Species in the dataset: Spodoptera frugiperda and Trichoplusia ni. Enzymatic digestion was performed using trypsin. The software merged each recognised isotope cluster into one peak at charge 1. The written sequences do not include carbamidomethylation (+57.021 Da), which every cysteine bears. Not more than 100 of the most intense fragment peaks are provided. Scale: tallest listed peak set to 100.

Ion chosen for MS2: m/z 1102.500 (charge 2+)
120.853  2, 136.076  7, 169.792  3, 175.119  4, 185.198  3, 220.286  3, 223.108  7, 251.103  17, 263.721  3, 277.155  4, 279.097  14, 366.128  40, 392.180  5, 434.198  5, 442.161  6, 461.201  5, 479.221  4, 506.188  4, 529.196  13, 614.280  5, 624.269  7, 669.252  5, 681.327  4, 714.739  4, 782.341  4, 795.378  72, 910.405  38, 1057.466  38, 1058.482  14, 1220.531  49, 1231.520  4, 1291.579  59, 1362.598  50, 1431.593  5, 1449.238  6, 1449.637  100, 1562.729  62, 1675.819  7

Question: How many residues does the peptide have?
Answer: The peptide is 18 residues long.

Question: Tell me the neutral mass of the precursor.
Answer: Neutral mass = 2 × (m/z − 1.00728) = 2202.985 Da.

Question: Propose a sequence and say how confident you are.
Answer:
#1 SYDYLLSAAYFN(+0.98)NYQTNR (98%)

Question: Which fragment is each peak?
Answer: y12 1449.637, y6 795.378, y13 1562.729, y10 1291.579, y11 1362.598, y9 1220.531, b3 366.128, y8 1057.466, y7 910.405, b2 251.103, internal-YD 279.097, b4 529.196, Imm-Y 136.076, b5-H2O 624.269, y14 1675.819, a2 223.108, internal-YDY 442.161, internal-DYL 392.180, y1 175.119, internal-YL 277.155, y5 681.327

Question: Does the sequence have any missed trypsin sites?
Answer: The peptide contains none.

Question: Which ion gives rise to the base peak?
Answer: The signal at m/z 1449.637 is annotated y12: the last 12 residues (SAAYFNNYQTNR), charge 1+.

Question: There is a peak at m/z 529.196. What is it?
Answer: Ion b4 is the peak at m/z 529.196: the first 4 residues (SYDY), charge 1+.

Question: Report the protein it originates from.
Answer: Ferritin light chain (Fer2LCH, A0A7E5WUT2, Trichoplusia ni), residues 71 to 88.